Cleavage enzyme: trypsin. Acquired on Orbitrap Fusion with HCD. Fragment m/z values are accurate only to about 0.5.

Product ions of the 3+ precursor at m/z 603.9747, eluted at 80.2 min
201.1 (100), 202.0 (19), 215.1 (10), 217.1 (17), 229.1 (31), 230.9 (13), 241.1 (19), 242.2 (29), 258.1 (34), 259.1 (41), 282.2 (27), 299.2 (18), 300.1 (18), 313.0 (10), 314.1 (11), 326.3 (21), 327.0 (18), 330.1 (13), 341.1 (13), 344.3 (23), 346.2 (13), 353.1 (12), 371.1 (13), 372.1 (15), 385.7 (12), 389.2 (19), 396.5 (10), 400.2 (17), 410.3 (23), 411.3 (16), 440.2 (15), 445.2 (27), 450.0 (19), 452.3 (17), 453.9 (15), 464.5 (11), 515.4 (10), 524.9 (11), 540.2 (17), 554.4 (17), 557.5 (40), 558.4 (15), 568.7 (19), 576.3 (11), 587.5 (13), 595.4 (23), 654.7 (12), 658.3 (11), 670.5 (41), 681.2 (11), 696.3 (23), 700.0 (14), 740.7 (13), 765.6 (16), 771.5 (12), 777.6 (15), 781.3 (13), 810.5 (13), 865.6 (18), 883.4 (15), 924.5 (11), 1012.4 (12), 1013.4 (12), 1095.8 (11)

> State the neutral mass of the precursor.
Neutral mass: 1808.902 Da; formula: (m/z − 1.00728) × 3.

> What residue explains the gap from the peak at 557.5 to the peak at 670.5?
Between the peaks lies a gap of 113.0, matching leucine or isoleucine (L/I), for which the residue mass is 113.1.

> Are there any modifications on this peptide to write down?
No modification to report.

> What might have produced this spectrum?
DLDTPDLLEQLPALQE
Confidence: 99%

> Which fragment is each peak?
{"a2": 201.1, "b2": 229.1, "y2-H2O": 258.1, "y2-NH3": 259.1, "b3": 344.3, "y3": 389.2, "b4": 445.2, "y5": 557.5, "y5 iso1": 558.4, "y6": 670.5, "b8": 883.4}

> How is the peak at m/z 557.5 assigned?
That peak, m/z 557.5, is y5: the last 5 residues (PALQE), charge 1+.

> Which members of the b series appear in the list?
b2, b3, b4 and b8.